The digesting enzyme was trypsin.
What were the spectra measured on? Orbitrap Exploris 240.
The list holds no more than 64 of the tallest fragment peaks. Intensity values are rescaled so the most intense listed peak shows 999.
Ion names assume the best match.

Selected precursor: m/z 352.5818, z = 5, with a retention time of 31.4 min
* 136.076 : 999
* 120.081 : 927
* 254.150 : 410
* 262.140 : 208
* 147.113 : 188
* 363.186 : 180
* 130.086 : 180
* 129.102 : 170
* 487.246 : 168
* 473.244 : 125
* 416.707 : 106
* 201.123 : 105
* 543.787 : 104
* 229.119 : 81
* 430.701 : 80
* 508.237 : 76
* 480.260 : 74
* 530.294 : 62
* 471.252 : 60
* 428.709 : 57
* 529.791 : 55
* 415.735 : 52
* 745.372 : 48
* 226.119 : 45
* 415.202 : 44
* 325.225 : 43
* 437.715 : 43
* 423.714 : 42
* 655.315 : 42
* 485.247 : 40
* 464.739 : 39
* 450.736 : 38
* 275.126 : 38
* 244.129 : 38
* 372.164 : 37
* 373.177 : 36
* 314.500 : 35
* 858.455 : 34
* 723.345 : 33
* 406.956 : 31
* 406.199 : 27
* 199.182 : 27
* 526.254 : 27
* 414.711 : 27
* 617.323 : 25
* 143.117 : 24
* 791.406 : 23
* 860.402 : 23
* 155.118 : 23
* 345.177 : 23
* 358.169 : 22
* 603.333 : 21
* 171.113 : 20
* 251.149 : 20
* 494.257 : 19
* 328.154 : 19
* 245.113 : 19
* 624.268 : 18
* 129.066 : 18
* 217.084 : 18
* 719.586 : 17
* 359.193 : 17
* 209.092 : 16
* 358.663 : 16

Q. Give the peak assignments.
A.
- y1 +K, 147.113
- y2 +D, 262.140
- y3 +T, 363.186
- y4 +Y, 526.254
- b2 +VE, 229.119
- b4 +NK, 471.252
- b6 +DH, 723.345
- b7 +H, 860.402
- b7++, 430.701
- b8++ +L, 487.246
- b9++ +I, 543.787
- b10++ +F, 617.323
- y1-H2O, 129.102
- y1-NH3, 130.086
- y2-H2O, 244.129
- y2-NH3, 245.113
- y3-H2O, 345.177
- y4-H2O, 508.237
- y5-H2O, 655.315
- y5-H2O++, 328.154
- a2, 201.123
- internal TD, 217.084
- internal HL, 251.149
- internal HH, 275.126
- internal NKD, 358.169
- F immonium, 120.081
- Y immonium, 136.076

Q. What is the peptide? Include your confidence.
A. VENKDHHLIFYTDK
Confidence in the match: 99%

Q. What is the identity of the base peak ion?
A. That's Y immonium at m/z 136.076, in other words the immonium ion of tyrosine.

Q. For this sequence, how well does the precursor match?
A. The calculated m/z comes out at 352.5820, for an error of -0.6 ppm.